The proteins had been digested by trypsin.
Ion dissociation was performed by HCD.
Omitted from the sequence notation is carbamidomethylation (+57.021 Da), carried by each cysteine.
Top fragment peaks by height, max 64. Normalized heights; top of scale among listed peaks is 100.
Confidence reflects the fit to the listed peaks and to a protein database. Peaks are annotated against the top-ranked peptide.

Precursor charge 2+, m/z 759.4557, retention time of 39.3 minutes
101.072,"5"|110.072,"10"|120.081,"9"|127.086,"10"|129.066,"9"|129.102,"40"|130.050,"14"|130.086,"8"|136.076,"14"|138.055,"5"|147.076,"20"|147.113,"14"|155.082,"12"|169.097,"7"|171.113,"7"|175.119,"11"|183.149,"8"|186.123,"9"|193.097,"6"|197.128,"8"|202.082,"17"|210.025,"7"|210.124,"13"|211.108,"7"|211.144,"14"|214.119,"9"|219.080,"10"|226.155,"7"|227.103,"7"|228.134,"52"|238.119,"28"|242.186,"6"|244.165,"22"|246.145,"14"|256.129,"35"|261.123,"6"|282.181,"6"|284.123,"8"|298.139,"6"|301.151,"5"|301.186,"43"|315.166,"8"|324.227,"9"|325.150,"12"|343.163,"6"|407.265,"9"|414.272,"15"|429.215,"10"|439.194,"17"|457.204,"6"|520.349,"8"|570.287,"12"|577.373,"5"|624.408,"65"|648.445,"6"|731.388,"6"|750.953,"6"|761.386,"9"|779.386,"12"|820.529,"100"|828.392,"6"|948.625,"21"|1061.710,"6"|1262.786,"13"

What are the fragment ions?
147.113 [y1], 244.165 [y2], 301.186 [y3], 414.272 [y4], 624.408 [y6], 820.529 [y8], 948.625 [y9], 1061.710 [y10], 1262.786 [y12], 256.129 [b2], 343.163 [b3], 457.204 [b4], 570.287 [b5], 129.102 [y1-H2O], 130.086 [y1-NH3], 226.155 [y2-H2O], 238.119 [b2-H2O], 325.150 [b3-H2O], 439.194 [b4-H2O], 129.066 [a1], 228.134 [a2], 315.166 [a3], 127.086 [internal GP-CO], 155.082 [internal GP], 171.113 [internal IG], 183.149 [internal PL-CO], 197.128 [internal PV], 202.082 [internal SN], 211.144 [internal PL], 242.186 [internal LK], 301.151 [internal VSN], 324.227 [internal PLI], 407.265 [internal PVPL], 520.349 [internal PVPLI], 577.373 [internal PVPLIG]

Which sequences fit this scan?
(ac)-NVSNLKPVPLIGPK, 99%

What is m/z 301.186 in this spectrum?
m/z 301.186 is due to y3, that is, the last 3 residues (GPK), charge 1+.

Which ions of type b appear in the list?
b2, b3, b4 and b5.